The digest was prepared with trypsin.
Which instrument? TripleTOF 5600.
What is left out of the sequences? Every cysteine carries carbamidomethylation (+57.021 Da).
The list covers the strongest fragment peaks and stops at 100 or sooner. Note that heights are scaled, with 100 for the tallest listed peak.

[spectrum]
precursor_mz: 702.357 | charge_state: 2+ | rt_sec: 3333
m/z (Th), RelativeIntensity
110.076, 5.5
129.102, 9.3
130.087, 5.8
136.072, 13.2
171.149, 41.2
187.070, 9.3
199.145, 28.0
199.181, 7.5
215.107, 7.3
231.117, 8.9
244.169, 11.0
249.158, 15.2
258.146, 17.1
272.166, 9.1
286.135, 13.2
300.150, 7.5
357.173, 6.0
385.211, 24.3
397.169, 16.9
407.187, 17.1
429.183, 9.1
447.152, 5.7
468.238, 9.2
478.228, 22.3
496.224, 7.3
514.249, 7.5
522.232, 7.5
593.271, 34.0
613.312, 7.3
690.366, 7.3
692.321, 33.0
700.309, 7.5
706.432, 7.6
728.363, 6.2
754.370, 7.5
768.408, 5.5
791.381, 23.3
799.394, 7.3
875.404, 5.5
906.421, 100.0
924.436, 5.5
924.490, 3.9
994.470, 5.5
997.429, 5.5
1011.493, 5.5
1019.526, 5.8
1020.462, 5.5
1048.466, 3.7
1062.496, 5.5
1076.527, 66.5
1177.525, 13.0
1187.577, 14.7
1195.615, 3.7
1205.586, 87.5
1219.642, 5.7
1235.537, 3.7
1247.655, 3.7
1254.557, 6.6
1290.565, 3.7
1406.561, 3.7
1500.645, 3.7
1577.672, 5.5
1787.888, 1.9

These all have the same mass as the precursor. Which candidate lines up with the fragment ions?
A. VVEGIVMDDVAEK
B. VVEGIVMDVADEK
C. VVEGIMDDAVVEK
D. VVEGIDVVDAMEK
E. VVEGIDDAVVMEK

D fits best. Matched b and y ion counts: 6 for A, 6 for B, 6 for C, 10 for D and 8 for E.

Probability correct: 0.99
Fragment assignments: 906.42 is y8+, 1205.59 is y11+, 1076.53 is y10+, 171.15 is a2+, 593.27 is y5+, 692.32 is y6+, 199.15 is b2+, 385.21 is b4+, 478.23 is y4+, 258.15 is y2-H2O+, 1187.58 is y11-H2O+, 129.10 is y1-H2O+, 187.07 is internal-EG, 613.31 is b6+, 130.09 is y1-NH3+, 1019.53 is y9+, 447.15 is internal-DAME